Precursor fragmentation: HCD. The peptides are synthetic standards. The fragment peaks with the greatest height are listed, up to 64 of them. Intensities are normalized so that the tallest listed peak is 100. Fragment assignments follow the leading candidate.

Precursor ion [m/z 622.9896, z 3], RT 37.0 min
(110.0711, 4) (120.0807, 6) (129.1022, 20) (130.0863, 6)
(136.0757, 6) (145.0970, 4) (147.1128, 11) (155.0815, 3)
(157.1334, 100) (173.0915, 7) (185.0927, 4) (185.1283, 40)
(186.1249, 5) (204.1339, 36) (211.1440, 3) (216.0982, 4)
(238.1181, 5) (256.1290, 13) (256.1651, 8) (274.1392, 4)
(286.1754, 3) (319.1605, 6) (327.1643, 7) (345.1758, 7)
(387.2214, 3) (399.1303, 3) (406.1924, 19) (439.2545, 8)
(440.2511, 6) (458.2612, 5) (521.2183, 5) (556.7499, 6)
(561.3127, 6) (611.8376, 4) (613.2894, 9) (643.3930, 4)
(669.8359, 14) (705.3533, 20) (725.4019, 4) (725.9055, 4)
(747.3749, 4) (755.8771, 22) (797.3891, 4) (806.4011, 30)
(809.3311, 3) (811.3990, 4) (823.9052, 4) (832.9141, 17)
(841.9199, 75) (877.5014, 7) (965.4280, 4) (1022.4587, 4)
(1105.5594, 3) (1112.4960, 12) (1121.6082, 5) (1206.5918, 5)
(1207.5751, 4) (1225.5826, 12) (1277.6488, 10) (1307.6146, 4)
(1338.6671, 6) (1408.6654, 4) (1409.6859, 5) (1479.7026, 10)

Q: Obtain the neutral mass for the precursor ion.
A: First m/z − 1.00728, then × 3: 1865.947 Da.

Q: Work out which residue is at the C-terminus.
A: Lysine, written K.

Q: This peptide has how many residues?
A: Residues: 18.

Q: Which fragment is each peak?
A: 120.0807 [imm(F)], 129.1022 [y1-H2O], 130.0863 [y1-NH3], 145.0970 [internal-AT-CO], 147.1128 [y1], 155.0815 [internal-AT-H2O], 157.1334 [a2], 173.0915 [internal-AT], 185.1283 [b2], 186.1249 [y2-H2O], 204.1339 [y2], 256.1290 [internal-ATT-H2O], 256.1651 [b3], 274.1392 [internal-ATT], 286.1754 [internal-IAT], 319.1605 [y3], 345.1758 [internal-ATTA], 387.2214 [internal-IATT], 406.1924 [y4], 440.2511 [b5-H2O], 458.2612 [b5], 521.2183 [y5], 556.7499 [y10^2], 613.2894 [y11^2], 669.8359 [y12^2], 705.3533 [y13^2], 755.8771 [y14^2], 797.3891 [y15-H2O^2], 806.4011 [y15^2], 809.3311 [y8], 823.9052 [b16-NH3^2], 832.9141 [y16-H2O^2], 841.9199 [y16^2], 965.4280 [y9], 1112.4960 [y10], 1207.5751 [y11-H2O], 1225.5826 [y11], 1338.6671 [y12]

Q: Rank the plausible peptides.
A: AIATTALIFRNSSDSDGK (very high, 99%)

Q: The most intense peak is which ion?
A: What appears at m/z 157.1334 is a2, namely the first 2 residues (AI), charge 1+, minus CO.

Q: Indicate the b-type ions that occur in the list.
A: b2, b3 and b5.

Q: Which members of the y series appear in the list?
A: y1, y2, y3, y4, y5, y8, y9, y10, y11, y12, y13, y14, y15 and y16.